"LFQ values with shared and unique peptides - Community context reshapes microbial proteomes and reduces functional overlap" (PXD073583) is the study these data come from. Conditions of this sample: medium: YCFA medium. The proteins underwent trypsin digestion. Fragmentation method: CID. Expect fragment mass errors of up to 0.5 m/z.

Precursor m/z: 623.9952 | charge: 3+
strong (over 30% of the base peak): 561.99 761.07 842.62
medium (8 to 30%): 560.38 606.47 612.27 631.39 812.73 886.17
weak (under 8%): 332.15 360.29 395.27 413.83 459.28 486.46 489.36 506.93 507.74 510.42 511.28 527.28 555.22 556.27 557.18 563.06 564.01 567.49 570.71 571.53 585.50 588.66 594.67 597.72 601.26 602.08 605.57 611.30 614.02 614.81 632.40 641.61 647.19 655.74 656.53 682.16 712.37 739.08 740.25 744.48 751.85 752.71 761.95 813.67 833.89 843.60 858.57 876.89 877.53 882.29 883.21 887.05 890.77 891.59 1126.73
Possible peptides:
1. VSYPISHIN[+0.9840]NIAAEVNK [0.85]
2. VSYPISHINN[+0.9840]IAAEVNK [0.10]
Too few site-determining ions to place the modification firmly.
Modifications: deamidation on N9; Formula: C83H132N22O27; Monoisotopic mass: 1868.9632 Da; Precursor mass error: +0.3 ppm
Labelled peaks, assuming the first: y_4 489.36, y_6 631.39, y_7 744.48, y_11^2 612.27, y_13^2 712.37, y_14^2 761.07, y_15^2 842.62, y_15^3 561.99, y_16^2 886.17, b_10^2 564.01, b_3-18 332.15, y_5 or b_5 560.38, y_6 13C 632.40